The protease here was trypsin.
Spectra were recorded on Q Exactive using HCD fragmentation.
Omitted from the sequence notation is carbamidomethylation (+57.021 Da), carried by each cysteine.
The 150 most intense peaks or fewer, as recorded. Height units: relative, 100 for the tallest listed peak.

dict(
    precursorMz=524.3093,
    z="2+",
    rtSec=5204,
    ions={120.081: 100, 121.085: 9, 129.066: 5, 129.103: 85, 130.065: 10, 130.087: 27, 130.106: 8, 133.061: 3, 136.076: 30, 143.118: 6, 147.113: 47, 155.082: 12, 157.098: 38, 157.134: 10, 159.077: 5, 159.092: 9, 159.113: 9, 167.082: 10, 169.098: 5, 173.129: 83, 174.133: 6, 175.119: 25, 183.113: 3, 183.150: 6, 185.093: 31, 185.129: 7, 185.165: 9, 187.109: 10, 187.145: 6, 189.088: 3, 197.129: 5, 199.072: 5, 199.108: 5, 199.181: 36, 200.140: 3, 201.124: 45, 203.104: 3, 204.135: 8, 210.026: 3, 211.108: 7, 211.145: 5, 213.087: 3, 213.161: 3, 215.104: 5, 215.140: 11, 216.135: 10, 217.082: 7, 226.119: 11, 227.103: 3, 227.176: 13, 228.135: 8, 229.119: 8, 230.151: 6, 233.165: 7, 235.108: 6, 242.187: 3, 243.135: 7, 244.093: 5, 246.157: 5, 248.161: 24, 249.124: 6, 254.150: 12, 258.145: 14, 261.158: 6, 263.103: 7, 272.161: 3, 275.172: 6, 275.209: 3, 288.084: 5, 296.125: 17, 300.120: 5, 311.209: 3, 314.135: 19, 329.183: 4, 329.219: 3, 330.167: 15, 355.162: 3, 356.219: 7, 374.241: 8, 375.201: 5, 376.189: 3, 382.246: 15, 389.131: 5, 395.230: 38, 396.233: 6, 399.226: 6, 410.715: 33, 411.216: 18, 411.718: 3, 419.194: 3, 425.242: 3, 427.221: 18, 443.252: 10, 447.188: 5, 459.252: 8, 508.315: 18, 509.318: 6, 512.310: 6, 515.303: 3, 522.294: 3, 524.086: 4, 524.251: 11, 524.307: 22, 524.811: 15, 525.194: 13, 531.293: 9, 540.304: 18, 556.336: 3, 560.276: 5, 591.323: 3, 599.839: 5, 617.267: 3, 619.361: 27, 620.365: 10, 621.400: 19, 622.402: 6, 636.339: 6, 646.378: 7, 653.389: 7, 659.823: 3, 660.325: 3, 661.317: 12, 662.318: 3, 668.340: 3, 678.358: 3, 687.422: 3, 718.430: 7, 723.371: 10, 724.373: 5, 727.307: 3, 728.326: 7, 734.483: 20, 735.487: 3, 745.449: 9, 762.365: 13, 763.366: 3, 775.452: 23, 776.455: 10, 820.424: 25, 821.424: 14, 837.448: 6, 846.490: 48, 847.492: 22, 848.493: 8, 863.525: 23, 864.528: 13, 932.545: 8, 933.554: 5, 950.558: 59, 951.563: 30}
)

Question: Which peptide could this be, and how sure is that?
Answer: PSELLIFTK
Est. probability: 0.99
Close rivals: none

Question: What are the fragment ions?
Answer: imm F (120.08) | y1-H2O (129.10) | y8 (950.56) | y1 (147.11) | y3 (395.23) | a2 (157.10) | b2 (185.09) | y8 M+1 (951.56) | y1-NH3 (130.09) | y2 (248.16) | y7 (863.53) | precursor 2+ (524.31) | y6 (734.48) | y5 (621.40) | b3 (314.14) | b5 (540.30) | y4 (508.32) | b4 (427.22) | b3-H2O (296.13) | SEL internal (330.17) | precursor 2+ M+1 (524.81) | y7 M+1 (864.53) | SELL internal (443.25) | b2-H2O (167.08) | imm F M+1 (121.09) | y8-H2O (932.55) | y1-H2O M+1 (130.11) | b6 (653.39) | ELL internal (356.22) | y3 M+1 (396.23) | y2-H2O (230.15) | y5 M+1 (622.40) | y4 M+1 (509.32) | a4 (399.23) | a5 (512.31) | y8-H2O M+1 (933.55) | precursor-H2O 2+ (515.30) | y6 M+1 (735.49) | b5-H2O (522.29)

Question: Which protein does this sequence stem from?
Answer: G patch domain-containing protein 8 (GPATCH8, Q9UKJ3), residues 552 to 560.

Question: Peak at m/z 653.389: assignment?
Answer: m/z 653.389 is assigned as b6, that is, the first 6 residues (PSELLI), charge 1+.

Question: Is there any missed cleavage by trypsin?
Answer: Missed sites: 0.

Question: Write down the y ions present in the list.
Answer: y1, y2, y3, y4, y5, y6, y7 and y8.